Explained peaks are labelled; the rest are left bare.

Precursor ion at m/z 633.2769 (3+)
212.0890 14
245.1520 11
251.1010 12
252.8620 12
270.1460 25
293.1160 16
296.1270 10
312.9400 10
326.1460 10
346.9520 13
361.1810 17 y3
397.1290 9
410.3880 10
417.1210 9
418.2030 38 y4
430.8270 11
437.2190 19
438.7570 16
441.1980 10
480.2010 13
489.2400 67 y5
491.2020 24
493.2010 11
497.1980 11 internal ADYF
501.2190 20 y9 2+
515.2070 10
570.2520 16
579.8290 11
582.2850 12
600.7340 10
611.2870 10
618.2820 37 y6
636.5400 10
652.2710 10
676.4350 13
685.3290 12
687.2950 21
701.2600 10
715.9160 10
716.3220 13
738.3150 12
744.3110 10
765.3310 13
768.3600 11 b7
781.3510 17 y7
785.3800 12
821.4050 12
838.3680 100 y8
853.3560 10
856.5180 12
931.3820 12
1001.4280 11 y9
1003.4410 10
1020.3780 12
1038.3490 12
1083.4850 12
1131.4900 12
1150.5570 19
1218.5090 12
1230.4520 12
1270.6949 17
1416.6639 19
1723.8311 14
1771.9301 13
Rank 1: LADYFASEYGYEAGGER (0.99)
Modifications: none
Calculated mass: 1896.8166 Da
Error: -4.1 ppm
Bonds covered: 8 of 16
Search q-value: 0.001
From protein: ABC-type transport system periplasmicsubstrate-binding protein (Probable substrate phosphate) (yqgG, Q9HML5)
Residues: 112-128
Precursor neutral mass: 1896.809 Da

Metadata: The sample was taken from Halobacterium salinarum NRC-1. Experimental condition: strain: NRC-1; material: cell envelope extract; extract: cell envelope proteins, tryptic digest. Protein cleavage by trypsin. Instrument for these spectra: maXis.